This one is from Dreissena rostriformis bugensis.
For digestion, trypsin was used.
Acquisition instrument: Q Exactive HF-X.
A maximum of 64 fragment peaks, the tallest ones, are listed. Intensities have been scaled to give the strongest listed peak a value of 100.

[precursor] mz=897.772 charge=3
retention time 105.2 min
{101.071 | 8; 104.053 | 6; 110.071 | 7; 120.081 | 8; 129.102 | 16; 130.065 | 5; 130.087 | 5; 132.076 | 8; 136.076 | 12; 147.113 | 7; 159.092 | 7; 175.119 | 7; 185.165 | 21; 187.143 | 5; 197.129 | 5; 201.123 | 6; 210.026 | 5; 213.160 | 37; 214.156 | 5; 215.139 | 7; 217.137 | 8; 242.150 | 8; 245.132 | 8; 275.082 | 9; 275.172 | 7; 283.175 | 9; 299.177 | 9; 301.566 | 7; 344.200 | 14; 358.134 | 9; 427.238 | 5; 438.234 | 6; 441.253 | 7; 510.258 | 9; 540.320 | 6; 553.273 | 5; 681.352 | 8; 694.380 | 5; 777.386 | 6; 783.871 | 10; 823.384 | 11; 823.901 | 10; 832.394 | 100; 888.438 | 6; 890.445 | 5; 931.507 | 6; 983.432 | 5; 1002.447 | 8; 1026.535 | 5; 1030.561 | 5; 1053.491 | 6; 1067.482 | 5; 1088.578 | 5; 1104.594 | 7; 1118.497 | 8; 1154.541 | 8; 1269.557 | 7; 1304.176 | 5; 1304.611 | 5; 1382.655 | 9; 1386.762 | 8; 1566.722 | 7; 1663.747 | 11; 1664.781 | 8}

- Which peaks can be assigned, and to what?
  147.113 = y1+, 438.234 = y3+, 553.273 = y4+, 681.352 = y5+, 1053.491 = y9+, 1154.541 = y10+, 1269.557 = y11+, 1382.655 = y12+, 1566.722 = y14+, 783.871 = y14++, 832.394 = y15++, 1067.482 = y19++, 213.160 = b2+, 344.200 = b3+, 129.102 = y1-H2O+, 130.087 = y1-NH3+, 823.384 = y15-H2O++, 1002.447 = y18-NH3++, 540.320 = b5-H2O+, 185.165 = a2+, 187.143 = LT-CO internal, 197.129 = LT-H2O internal, 201.123 = SL internal, 214.156 = LQ-CO internal, 215.139 = LT internal, 217.137 = LM-CO internal, 242.150 = LQ internal, 245.132 = LM internal, 358.134 = QND internal, 510.258 = PPSLD internal, 101.071 = immonium Q, 104.053 = immonium M, 136.076 = immonium Y

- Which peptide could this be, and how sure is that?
  * VLMLTLQNDPPSLDTGAEDKDQYK (90%)